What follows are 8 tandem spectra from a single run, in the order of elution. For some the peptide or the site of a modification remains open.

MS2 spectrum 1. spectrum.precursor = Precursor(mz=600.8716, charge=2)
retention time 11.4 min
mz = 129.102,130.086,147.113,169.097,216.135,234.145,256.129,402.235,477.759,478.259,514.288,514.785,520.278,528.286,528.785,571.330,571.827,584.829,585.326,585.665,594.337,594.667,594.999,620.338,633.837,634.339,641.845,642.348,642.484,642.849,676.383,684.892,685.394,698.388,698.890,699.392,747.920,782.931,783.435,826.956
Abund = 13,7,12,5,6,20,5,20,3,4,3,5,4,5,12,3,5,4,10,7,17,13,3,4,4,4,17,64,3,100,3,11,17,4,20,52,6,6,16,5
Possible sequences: no reliable match

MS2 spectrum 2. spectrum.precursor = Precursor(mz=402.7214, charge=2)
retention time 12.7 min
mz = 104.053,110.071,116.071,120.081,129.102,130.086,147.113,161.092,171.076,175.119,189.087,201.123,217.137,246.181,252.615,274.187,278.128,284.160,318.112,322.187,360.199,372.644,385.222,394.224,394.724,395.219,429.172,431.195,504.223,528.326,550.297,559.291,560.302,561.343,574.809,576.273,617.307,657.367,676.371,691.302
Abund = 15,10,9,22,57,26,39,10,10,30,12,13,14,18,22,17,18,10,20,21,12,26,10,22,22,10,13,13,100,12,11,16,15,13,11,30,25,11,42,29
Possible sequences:
1. MLADAGVK, 75%
2. something unlisted, 25%
Marked peaks: 147.113 [y1] | 246.181 [y2] | 560.302 [y6] | 431.195 [b4] | 129.102 [y1-H2O] | 130.086 [y1-NH3] | 217.137 [a2] | 104.053 [M immonium]

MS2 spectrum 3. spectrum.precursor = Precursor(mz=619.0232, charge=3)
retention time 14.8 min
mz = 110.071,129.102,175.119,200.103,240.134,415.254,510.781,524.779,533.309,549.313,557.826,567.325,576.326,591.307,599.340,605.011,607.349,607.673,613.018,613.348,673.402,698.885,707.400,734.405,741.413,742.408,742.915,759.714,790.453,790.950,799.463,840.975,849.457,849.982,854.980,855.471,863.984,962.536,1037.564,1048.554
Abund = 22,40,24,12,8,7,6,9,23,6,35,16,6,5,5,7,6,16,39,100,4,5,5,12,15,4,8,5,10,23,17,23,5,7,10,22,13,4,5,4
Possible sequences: no reliable match

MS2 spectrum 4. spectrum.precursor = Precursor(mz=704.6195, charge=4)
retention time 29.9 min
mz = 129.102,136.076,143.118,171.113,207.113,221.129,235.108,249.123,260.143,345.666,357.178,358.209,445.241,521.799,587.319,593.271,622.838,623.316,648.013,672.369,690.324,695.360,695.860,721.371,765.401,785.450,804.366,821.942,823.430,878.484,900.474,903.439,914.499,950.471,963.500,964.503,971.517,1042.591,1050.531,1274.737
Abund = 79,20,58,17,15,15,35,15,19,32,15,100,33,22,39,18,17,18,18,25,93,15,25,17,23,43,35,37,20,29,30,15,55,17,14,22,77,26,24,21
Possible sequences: unidentified

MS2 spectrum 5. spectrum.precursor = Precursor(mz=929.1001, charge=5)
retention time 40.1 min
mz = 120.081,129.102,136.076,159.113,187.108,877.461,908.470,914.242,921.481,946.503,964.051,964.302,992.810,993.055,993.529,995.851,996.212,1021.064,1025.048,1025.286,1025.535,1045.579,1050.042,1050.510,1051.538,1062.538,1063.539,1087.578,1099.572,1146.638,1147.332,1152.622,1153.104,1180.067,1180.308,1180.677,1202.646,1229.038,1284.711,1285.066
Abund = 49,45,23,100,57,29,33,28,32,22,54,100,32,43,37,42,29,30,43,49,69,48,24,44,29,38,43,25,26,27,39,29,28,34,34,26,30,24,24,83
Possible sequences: no peptide assigned

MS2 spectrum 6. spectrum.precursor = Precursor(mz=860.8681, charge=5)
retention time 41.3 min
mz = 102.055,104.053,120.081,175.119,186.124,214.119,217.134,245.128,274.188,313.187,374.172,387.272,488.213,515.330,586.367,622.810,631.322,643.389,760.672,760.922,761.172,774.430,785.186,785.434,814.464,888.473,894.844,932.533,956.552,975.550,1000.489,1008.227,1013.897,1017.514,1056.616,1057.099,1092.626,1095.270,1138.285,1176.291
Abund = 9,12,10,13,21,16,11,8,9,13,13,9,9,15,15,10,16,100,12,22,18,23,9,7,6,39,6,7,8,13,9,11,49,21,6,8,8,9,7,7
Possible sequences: no peptide assigned

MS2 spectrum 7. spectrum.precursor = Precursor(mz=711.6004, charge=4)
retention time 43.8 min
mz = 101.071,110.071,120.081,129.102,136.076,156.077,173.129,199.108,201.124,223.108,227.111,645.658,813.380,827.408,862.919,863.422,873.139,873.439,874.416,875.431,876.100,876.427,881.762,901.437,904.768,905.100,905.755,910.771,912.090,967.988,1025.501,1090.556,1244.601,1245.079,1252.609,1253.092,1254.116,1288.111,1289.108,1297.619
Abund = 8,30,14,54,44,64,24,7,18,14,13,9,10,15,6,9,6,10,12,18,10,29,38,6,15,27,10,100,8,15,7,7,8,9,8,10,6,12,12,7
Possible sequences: unassigned

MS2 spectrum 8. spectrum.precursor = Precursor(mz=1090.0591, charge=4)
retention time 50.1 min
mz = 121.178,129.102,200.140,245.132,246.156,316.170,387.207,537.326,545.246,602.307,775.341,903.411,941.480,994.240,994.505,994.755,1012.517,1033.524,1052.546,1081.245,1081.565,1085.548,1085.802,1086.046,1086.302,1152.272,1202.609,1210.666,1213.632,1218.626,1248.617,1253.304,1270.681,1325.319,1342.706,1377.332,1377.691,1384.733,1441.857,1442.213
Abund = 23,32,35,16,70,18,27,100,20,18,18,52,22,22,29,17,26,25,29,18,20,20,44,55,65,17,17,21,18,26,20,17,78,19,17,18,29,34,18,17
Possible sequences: unknown

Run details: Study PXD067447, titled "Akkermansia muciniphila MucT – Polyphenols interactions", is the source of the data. The sample was taken from Akkermansia muciniphila ATCC BAA-835. Conditions of this sample: strain: MucT (ATCC BAA-835); material: cells; medium: basal medium; treatment: vehicle control; time: 21 h. Digest: trypsin. Precursors were fragmented using HCD; instrument: Orbitrap Exploris 480.